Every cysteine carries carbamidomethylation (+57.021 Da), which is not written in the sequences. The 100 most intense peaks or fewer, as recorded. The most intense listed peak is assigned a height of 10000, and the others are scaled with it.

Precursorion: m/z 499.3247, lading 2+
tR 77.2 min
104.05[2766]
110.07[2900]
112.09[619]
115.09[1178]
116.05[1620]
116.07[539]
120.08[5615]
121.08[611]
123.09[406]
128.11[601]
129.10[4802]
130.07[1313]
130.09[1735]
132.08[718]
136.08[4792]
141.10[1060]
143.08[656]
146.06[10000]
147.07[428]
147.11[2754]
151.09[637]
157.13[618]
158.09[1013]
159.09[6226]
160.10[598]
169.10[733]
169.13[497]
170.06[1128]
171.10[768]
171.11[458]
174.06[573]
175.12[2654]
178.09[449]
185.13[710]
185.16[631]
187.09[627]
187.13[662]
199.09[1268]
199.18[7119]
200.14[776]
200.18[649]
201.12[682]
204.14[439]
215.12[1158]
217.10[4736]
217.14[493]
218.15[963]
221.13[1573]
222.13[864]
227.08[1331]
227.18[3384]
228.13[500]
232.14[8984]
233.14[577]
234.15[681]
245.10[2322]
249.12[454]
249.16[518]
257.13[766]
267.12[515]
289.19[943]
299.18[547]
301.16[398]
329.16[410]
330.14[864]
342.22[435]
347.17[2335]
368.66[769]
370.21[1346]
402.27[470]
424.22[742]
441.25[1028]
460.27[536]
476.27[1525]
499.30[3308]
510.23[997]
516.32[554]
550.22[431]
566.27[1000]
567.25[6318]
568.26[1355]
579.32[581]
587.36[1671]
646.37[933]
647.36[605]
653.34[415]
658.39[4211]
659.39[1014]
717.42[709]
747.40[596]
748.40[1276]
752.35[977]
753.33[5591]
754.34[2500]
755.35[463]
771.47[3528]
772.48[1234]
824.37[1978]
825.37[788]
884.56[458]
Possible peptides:
#1 LLIAANLAAK, 99%
Formula: C46H84N12O12
Calculated monoisotopic mass: 996.6332 Da
Mass error: +1.7 ppm
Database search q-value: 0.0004
Observed mass: 996.635 Da
Order not shown by the fragments: none
Interpreted peaks: 199.18 a2, 129.10 y1-H2O, 658.39 y7, 771.47 y8, 227.18 b2, 147.11 y1, 130.09 y1-NH3, 587.36 y6, 772.48 y8 M+1, 659.39 y7 M+1, 218.15 y2, 289.19 y3, 200.14 y2-H2O, 201.12 y2-NH3, 200.18 a2 M+1, 516.32 y5, 402.27 y4, 884.56 y9

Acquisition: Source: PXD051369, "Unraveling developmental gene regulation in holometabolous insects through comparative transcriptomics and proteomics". The specimen is from Bombyx mori. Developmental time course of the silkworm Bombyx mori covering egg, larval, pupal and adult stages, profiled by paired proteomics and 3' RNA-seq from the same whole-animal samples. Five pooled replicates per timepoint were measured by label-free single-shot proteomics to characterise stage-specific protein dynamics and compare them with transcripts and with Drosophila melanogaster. Sample details: material: whole animal; time: pupa, day 3 post-pupation; stage: pupa. The sample was digested using trypsin. Instrument used: Orbitrap Exploris 480. Fragmentation used: HCD.